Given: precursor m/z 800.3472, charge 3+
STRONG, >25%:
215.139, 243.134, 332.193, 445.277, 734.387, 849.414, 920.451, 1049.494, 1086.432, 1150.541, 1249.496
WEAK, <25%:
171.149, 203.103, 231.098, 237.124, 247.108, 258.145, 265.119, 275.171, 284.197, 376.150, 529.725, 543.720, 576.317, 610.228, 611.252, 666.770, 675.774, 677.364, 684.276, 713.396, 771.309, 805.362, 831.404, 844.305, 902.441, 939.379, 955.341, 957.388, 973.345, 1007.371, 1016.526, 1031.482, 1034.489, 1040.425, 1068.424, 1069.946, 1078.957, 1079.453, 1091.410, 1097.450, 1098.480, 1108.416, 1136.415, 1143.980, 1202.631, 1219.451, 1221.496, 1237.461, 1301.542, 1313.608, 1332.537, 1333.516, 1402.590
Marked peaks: 203.103 int TE-CO; 215.139 a2; 231.098 int TE; 237.124 int YT-CO; 243.134 b2; 247.108 int YT-H2O; 258.145 y2-NH3; 265.119 int YT; 275.171 y2; 332.193 y3; 445.277 y4; 543.720 b9 2+; 576.317 y5; 666.770 b11-H2O 2+; 675.774 b11 2+; 677.364 y6; 684.276 b6; 734.387 y7; 771.309 b7; 831.404 y8-H2O; 849.414 y8; 902.441 y9-H2O; 920.451 y9; 939.379 b8-H2O; 957.388 b8; 1031.482 y10-H2O; 1049.494 y10; 1068.424 b9-H2O; 1069.946 y19-H2O 2+; 1078.957 y19 2+; 1079.453 y19 2+ isotope; 1086.432 b9; 1150.541 y11; 1221.496 a10; 1249.496 b10; 1313.608 y12; 1332.537 b11-H2O
Peptide: IEC(cam)GSHSWEYTEADGTMLGQK - very high
Formula: C101H151N27O37S2 | Theoretical neutral mass: 2398.0206 Da | Explained intensity: 78% | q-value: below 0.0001 | Source protein: Histidinol dehydrogenase (hisD, Q0K687) | Position in protein: 114-134 | Taxon: Cupriavidus necator

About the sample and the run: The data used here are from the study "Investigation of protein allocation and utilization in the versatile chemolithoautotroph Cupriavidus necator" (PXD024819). The sample is from Cupriavidus necator H16. Experimental condition: strain: H16 (DSM 428); genome: GCA_000009285.2; material: whole cells; setting: chemostat steady state; medium: minimal medium, ammonium limitation (fructose carbon source); dilution rate: 0.20 per hour. The proteins were cleaved with trypsin. Instrument: Q Exactive HF, HCD.